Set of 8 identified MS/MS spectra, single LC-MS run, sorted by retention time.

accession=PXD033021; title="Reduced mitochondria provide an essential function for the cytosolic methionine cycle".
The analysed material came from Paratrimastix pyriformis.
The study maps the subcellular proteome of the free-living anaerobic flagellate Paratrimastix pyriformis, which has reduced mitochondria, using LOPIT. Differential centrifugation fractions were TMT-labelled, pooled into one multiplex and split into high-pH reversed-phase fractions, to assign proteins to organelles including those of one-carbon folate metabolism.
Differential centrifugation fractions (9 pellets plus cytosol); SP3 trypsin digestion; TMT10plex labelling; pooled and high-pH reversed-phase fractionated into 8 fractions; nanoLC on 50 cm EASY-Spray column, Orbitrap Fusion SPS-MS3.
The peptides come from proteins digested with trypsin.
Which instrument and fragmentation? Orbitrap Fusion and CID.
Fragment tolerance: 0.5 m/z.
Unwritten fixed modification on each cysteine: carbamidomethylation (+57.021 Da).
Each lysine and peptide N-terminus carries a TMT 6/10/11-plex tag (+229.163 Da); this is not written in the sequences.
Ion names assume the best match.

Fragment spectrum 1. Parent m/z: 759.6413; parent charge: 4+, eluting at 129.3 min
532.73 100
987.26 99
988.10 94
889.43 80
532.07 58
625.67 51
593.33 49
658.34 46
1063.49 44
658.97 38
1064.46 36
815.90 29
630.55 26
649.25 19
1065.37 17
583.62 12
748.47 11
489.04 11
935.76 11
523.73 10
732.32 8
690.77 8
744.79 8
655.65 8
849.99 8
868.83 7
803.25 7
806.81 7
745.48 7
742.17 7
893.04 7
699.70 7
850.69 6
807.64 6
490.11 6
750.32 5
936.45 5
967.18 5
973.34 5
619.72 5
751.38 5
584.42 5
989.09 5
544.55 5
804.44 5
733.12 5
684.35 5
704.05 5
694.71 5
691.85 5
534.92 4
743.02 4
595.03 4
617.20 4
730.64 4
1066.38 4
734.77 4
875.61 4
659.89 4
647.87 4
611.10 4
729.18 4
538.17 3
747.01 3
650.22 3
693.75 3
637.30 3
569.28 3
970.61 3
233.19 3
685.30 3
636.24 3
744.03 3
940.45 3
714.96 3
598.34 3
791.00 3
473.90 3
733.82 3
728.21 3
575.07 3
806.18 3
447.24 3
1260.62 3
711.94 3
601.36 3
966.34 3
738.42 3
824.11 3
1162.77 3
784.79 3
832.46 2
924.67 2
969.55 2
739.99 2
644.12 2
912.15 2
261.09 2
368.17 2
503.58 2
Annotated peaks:
489.04 y(5)
617.20 y(6)
732.32 y(7)
966.34 y(9)
1063.49 y(10)
532.73 y(10)(2+)
630.55 y(12)(2+)
815.90 b(12)(2+)
889.43 b(13)(2+)
593.33 b(13)(3+)
625.67 b(14)(3+)
987.26 b(15)(2+)
658.34 b(15)(3+)
690.77 b(16)(3+)
935.76 b(23)(3+)
1064.46 y(10) M+1
Proposed peptide: GVYLHFLHNATFFPVPYADQGAEGR (prob. 99%)
Precursor error: +2.2 ppm
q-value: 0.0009

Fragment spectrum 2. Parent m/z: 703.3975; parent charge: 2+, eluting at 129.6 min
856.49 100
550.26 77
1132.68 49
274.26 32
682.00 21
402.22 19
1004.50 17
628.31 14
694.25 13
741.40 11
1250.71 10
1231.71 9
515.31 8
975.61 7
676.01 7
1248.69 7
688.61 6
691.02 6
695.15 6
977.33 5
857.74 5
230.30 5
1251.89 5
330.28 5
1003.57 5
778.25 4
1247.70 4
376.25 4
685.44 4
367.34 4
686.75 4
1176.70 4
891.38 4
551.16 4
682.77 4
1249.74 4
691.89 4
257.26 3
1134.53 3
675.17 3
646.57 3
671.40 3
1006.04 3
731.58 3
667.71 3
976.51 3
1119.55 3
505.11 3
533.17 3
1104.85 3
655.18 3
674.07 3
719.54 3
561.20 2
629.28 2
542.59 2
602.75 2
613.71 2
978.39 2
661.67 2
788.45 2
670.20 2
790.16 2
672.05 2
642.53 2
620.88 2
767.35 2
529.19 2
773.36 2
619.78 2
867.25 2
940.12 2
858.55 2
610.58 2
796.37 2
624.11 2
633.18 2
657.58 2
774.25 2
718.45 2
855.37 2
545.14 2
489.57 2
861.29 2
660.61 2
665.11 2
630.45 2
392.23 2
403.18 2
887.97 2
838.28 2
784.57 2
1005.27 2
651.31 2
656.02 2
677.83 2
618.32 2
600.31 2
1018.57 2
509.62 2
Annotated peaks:
274.26 y(2)
550.26 y(4)
1004.50 y(8)
1119.55 y(9)
402.22 b(2)
515.31 b(3)
628.31 b(4)
741.40 b(5)
856.49 b(6)
1003.57 b(7)
1132.68 b(8)
1231.71 b(9)
975.61 a(7)
694.25 prec-18(2+)
551.16 y(4) M+1
629.28 b(4) M+1
Proposed peptide: GDLLIDFEVR (prob. 99%)
Precursor error: -0.8 ppm
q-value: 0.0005

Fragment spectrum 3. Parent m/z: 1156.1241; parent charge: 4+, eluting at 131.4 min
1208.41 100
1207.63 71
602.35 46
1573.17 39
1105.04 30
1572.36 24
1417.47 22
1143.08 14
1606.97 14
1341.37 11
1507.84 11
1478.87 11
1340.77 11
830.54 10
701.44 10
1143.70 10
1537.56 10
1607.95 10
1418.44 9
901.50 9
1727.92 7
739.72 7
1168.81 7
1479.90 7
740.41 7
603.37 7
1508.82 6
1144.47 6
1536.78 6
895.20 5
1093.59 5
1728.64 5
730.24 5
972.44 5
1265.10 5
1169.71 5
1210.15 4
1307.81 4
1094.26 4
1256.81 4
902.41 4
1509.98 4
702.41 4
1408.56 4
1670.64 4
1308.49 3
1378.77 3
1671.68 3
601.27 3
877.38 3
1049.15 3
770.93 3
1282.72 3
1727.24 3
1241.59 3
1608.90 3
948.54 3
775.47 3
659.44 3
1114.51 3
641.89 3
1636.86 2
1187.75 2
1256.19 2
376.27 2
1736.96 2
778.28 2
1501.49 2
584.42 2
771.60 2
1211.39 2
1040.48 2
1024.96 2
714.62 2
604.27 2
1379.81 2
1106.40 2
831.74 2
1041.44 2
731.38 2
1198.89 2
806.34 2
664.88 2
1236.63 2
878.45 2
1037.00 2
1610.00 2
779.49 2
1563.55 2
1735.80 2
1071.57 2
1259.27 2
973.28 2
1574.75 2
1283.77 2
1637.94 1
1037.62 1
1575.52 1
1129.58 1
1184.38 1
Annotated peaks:
376.27 y(1)
602.35 y(3)
701.44 y(4)
830.54 y(5)
901.50 y(6)
1168.81 y(9)
1282.72 y(10)
641.89 y(10)(2+)
1478.87 y(12)
775.47 y(13)(2+)
895.20 y(16)(2+)
1105.04 y(20)(2+)
1114.51 b(6)
714.62 b(9)(2+)
770.93 b(10)(2+)
1093.59 b(16)(2+)
1143.08 b(17)(2+)
1207.63 b(18)(2+)
1256.19 b(19)(2+)
1417.47 b(22)(2+)
1501.49 b(24)(2+)
1536.78 b(25)(2+)
1572.36 b(26)(2+)
584.42 y(3)-18
603.37 y(3) M+1
702.41 y(4) M+1
902.41 y(6) M+1
1169.71 y(9) M+1
1283.77 y(10) M+1
1479.90 y(12) M+1
Proposed peptide: SDKPVEDVVIADCGELVEPPPQPAAAPVNPVAAEVPEK (prob. 99%)
Precursor error: +1.5 ppm
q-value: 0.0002

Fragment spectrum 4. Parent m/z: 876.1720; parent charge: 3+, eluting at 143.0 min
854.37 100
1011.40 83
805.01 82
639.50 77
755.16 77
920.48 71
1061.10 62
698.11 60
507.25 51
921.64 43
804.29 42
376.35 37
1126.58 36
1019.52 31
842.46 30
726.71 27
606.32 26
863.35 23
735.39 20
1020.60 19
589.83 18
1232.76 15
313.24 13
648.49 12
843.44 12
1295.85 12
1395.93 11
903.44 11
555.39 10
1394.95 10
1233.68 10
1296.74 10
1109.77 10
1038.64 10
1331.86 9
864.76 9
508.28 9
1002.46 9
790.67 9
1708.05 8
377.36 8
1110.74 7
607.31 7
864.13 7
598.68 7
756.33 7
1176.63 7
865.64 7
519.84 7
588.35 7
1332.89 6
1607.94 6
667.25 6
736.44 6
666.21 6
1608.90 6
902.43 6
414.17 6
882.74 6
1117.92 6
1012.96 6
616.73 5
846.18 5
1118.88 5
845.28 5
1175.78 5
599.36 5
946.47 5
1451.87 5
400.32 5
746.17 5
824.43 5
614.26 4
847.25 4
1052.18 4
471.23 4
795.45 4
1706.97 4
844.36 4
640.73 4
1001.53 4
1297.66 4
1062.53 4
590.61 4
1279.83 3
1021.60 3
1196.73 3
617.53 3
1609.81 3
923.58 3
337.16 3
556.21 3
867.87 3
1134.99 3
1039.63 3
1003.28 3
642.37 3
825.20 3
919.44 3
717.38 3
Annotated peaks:
376.35 y(1)
507.25 y(2)
606.32 y(3)
735.39 y(4)
863.35 y(5)
920.48 y(6)
1019.52 y(7)
1232.76 y(10)
1331.86 y(11)
400.32 b(2)
471.23 b(3)
642.37 b(5)
842.46 b(7)
1038.64 b(9)
555.39 b(10)(2+)
1196.73 b(11)
1295.85 b(12)
648.49 b(12)(2+)
698.11 b(13)(2+)
1451.87 b(14)
726.71 b(14)(2+)
755.16 b(15)(2+)
1607.94 b(16)
804.29 b(16)(2+)
1706.97 b(17)
854.37 b(17)(2+)
946.47 b(19)(2+)
1011.40 b(20)(2+)
1061.10 b(21)(2+)
1126.58 b(22)(2+)
902.43 y(6)-18
903.44 y(6)-17
1001.53 y(7)-18
824.43 b(7)-18
589.83 b(11)-18(2+)
639.50 b(12)-18(2+)
377.36 y(1) M+1
508.28 y(2) M+1
607.31 y(3) M+1
736.44 y(4) M+1
843.44 b(7) M+1
921.64 y(6) M+1
1039.63 b(9) M+1
1233.68 y(10) M+1
1296.74 b(12) M+1
1332.89 y(11) M+1
1608.90 b(16) M+1
Proposed peptide: VAAGNLSPVASVVGGVVGQEVMK (prob. 99%)
Precursor error: +0.5 ppm
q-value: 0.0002

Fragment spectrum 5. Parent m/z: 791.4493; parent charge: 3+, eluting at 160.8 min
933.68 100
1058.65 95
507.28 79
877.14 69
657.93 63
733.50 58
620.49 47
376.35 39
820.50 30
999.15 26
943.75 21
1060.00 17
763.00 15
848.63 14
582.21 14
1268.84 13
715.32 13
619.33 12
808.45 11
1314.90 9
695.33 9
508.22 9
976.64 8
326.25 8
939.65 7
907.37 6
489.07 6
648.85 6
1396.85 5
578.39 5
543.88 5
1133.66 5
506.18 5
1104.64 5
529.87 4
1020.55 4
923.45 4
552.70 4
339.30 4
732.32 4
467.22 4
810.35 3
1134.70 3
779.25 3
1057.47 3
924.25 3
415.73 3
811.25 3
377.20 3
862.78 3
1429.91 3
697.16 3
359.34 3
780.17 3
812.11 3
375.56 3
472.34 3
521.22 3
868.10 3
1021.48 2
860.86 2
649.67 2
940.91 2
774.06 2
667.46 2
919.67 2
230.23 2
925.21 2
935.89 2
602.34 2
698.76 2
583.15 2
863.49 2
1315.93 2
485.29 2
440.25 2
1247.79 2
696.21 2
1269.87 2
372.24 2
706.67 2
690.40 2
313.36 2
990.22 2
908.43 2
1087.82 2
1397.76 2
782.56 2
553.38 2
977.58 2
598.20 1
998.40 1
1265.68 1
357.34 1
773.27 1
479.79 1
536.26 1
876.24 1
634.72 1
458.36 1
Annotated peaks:
376.35 y(1)
507.28 y(2)
620.49 y(3)
848.63 y(5)
976.64 y(6)
1104.64 y(7)
1314.90 y(9)
657.93 y(9)(2+)
1429.91 y(10)
715.32 y(10)(2+)
619.33 b(3)
943.75 b(6)
1058.65 b(7)
578.39 b(8)(2+)
1268.84 b(9)
1396.85 b(10)
877.14 b(13)(2+)
933.68 b(14)(2+)
733.50 b(4) or y(4)
763.00 b(11)(2+) or y(11)-18(2+)
820.50 y(12)(2+) or b(12)(2+)
377.20 y(1) M+1
508.22 y(2) M+1
977.58 y(6) M+1
1269.87 b(9) M+1
1315.93 y(9) M+1
1397.76 b(10) M+1
Proposed peptide: EFLNPLDPIQQDLLMK (prob. 99%)
Precursor error: +1.4 ppm
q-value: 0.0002

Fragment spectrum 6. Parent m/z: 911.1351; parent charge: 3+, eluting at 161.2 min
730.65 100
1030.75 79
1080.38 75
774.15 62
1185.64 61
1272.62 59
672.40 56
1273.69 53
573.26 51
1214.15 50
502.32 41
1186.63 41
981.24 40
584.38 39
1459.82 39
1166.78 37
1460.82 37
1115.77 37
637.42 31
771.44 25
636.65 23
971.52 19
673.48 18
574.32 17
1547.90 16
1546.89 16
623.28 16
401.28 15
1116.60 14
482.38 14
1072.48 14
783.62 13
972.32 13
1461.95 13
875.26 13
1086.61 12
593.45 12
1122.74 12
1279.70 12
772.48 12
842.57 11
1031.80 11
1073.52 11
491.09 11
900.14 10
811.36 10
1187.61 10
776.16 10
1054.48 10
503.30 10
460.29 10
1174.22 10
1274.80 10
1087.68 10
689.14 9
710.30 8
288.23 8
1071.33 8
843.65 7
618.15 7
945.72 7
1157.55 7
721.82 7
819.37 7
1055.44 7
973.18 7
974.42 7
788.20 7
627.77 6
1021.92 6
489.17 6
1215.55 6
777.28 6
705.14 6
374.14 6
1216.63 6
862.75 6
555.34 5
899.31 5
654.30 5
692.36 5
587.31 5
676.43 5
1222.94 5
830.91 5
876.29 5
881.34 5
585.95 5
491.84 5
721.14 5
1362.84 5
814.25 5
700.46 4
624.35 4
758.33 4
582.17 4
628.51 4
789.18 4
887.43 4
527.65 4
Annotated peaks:
288.23 y(2)
401.28 y(3)
502.32 y(4)
573.26 y(5)
672.40 y(6)
771.44 y(7)
842.57 y(8)
1086.61 y(10)
1215.55 y(11)
1362.84 y(12)
1459.82 y(13)
730.65 y(13)(2+)
1546.89 y(14)
774.15 y(14)(2+)
460.29 b(2)
623.28 b(3)
710.30 b(4)
811.36 b(5)
1072.48 b(7)
1185.64 b(8)
593.45 b(8)(2+)
1272.62 b(9)
981.24 b(15)(2+)
1030.75 b(16)(2+)
1080.38 b(17)(2+)
1115.77 b(18)(2+)
555.34 y(5)-18
692.36 b(4)-18
1054.48 b(7)-18
971.52 y(9) or b(6)
503.30 y(4) M+1
574.32 y(5) M+1
624.35 b(3) M+1
673.48 y(6) M+1
772.48 y(7) M+1
843.65 y(8) M+1
1055.44 b(7)-18 M+1
1073.52 b(7) M+1
1087.68 y(10) M+1
1186.63 b(8) M+1
1216.63 y(11) M+1
1273.69 b(9) M+1
1460.82 y(13) M+1
1547.90 y(14) M+1
Proposed peptide: MVYSTCTLSPFEDEAVVATILR (prob. 99%)
Precursor error: +0.9 ppm
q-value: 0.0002

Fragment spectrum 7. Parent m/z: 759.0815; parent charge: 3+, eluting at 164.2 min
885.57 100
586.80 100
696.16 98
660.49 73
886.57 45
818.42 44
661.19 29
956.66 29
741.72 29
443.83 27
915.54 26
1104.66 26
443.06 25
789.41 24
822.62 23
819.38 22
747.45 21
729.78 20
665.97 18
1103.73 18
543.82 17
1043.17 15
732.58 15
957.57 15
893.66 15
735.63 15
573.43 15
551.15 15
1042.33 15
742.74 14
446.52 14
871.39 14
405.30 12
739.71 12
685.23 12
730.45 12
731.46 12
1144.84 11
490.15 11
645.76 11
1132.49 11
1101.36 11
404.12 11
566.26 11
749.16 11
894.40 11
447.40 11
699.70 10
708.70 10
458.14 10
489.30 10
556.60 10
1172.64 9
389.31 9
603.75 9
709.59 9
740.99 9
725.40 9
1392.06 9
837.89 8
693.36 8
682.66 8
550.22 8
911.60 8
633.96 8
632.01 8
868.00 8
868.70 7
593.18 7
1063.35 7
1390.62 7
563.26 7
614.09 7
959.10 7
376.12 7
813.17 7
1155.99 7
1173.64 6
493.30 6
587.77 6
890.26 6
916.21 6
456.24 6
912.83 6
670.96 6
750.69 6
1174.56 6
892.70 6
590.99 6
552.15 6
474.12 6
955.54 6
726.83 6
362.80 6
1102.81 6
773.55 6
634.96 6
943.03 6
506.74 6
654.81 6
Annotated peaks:
389.31 y(3)
885.57 y(8)
956.66 y(9)
1103.73 y(10)
729.78 y(13)(2+)
822.62 y(14)(2+)
818.42 b(5)
1172.64 b(8)
586.80 b(8)(2+)
660.49 b(9)(2+)
1390.62 b(10)
696.16 b(10)(2+)
735.63 b(11)-18(2+)
1042.33 b(17)-18(2+)
915.54 b(6) or b(14)(2+)
819.38 b(5) M+1
886.57 y(8) M+1
957.57 y(9) M+1
1173.64 b(8) M+1
Proposed peptide: MAVTWPWAFAPTQLGTLR (prob. 99%)
Precursor error: +1.8 ppm
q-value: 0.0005

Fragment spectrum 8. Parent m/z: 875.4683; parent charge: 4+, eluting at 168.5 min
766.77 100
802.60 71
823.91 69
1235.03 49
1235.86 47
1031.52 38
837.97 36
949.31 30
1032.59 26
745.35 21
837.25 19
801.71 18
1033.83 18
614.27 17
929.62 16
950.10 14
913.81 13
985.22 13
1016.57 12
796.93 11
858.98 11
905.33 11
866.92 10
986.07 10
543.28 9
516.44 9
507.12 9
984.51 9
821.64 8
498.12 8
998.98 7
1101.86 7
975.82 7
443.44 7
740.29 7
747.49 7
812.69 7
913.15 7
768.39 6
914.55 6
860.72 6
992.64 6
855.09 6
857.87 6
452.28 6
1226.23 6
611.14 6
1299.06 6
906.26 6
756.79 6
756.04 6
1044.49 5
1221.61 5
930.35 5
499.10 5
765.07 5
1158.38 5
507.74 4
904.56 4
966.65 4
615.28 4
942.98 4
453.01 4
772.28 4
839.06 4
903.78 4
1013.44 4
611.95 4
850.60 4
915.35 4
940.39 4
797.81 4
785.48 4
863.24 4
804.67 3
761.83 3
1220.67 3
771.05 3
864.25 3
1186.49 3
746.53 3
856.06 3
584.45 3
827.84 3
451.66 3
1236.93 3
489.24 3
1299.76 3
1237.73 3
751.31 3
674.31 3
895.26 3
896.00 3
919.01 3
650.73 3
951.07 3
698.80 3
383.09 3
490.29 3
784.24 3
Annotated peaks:
674.31 y(6)
1220.67 y(12)
801.71 y(16)(2+)
837.25 y(17)(2+)
929.62 y(19)(2+)
1235.03 y(25)(2+)
543.28 b(3)
614.27 b(4)
1031.52 b(8)
516.44 b(8)(2+)
913.81 b(16)(2+)
949.31 b(17)(2+)
984.51 b(18)(2+)
745.35 y(7) or b(5)
615.28 b(4) M+1
1032.59 b(8) M+1
Proposed peptide: LTVAMGTQPGLDDLLAAAPVDPAHAVAALEDAR (prob. 99%)
Precursor error: +1.4 ppm
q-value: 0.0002